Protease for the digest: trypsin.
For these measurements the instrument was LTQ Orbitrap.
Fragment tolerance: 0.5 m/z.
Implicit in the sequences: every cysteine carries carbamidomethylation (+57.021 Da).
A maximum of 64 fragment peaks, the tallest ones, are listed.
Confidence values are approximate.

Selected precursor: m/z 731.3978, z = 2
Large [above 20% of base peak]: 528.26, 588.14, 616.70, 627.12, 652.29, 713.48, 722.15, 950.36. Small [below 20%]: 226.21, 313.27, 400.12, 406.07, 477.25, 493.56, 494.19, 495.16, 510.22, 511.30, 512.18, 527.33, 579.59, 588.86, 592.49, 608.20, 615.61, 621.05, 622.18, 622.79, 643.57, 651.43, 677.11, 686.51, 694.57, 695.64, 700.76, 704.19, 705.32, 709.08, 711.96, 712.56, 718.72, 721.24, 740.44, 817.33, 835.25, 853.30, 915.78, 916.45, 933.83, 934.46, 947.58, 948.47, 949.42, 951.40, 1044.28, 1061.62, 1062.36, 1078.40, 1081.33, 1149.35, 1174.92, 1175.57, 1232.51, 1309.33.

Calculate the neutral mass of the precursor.
Result 1460.781 Da; calc: (m/z − 1.00728) × 2.

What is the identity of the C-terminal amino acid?
Lysine, i.e. K.

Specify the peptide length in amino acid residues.
14 residues.

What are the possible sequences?
ASAGPQPLLVQSCK[Label:13C(6)] (secure)

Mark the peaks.
400.12: y3 | 494.19: b6-H2O | 510.22: y4-H2O | 512.18: b6 | 528.26: y4 | 588.14: y10(2+) | 616.70: y11(2+) | 627.12: y5 | 652.29: y12(2+) | 704.19: b8-H2O | 740.44: y6 | 817.33: b9-H2O | 835.25: b9 | 853.30: y7 | 916.45: b10-H2O | 934.46: b10 | 950.36: y8 | 951.40: y8 M+1 | 1062.36: b11 | 1078.40: y9 | 1149.35: b12 | 1175.57: y10 | 1232.51: y11

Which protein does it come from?
Talin-1 (Tln1, P26039), residues 944 to 957.

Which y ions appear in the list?
y3, y4, y5, y6, y7, y8, y9, y10, y11 and y12.

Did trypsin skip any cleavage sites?
Count: 0.

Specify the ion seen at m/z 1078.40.
m/z: 1078.40 | Ion: y9 | Description: the last 9 residues (QPLLVQSCK), charge 1+